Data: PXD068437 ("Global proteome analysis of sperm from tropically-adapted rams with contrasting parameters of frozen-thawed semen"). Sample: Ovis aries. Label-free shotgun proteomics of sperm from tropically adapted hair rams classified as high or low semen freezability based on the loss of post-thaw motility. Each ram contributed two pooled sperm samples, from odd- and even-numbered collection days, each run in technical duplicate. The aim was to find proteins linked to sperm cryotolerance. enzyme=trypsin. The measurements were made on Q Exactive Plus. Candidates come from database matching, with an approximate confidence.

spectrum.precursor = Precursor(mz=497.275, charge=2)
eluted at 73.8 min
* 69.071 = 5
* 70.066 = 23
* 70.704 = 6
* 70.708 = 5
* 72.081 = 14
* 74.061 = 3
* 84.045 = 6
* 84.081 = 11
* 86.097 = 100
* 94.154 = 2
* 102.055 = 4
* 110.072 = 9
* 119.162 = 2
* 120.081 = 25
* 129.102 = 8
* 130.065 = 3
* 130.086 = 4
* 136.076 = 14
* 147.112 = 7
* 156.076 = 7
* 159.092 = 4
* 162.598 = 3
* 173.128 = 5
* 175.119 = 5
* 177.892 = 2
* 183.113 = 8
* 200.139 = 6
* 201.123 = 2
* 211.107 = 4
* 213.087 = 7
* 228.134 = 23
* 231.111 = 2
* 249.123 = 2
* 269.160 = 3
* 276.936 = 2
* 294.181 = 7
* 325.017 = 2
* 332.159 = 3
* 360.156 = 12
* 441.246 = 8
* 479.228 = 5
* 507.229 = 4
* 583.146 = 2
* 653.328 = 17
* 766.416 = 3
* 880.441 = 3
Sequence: INLPDFFK
Estimated probability: 99%
Also possible: n/a
Matched intensity: 66%
Backbone bonds with an ion: 5 of 7
Organism: Ovis aries
Precursor neutral mass: 992.535 Da
Peak identities:
* 69.071 = 5 = ?
* 70.066 = 23 = imm. P
* 70.704 = 6 = ?
* 70.708 = 5 = ?
* 72.081 = 14 = ?
* 74.061 = 3 = ?
* 84.045 = 6 = ?
* 84.081 = 11 = imm. K-NH3
* 86.097 = 100 = imm. L/I
* 94.154 = 2 = ?
* 102.055 = 4 = ?
* 110.072 = 9 = ?
* 119.162 = 2 = ?
* 120.081 = 25 = imm. F
* 129.102 = 8 = y1-H2O
* 130.065 = 3 = ?
* 130.086 = 4 = y1-NH3
* 136.076 = 14 = ?
* 147.112 = 7 = y1
* 156.076 = 7 = ?
* 159.092 = 4 = ?
* 162.598 = 3 = ?
* 173.128 = 5 = ?
* 175.119 = 5 = ?
* 177.892 = 2 = ?
* 183.113 = 8 = ?
* 200.139 = 6 = a2
* 201.123 = 2 = ?
* 211.107 = 4 = b2-NH3
* 213.087 = 7 = internal PD
* 228.134 = 23 = b2
* 231.111 = 2 = ?
* 249.123 = 2 = ?
* 269.160 = 3 = ?
* 276.936 = 2 = ?
* 294.181 = 7 = y2
* 325.017 = 2 = ?
* 332.159 = 3 = ?
* 360.156 = 12 = internal PDF
* 441.246 = 8 = y3
* 479.228 = 5 = ?
* 507.229 = 4 = ?
* 583.146 = 2 = ?
* 653.328 = 17 = y5
* 766.416 = 3 = y6
* 880.441 = 3 = ?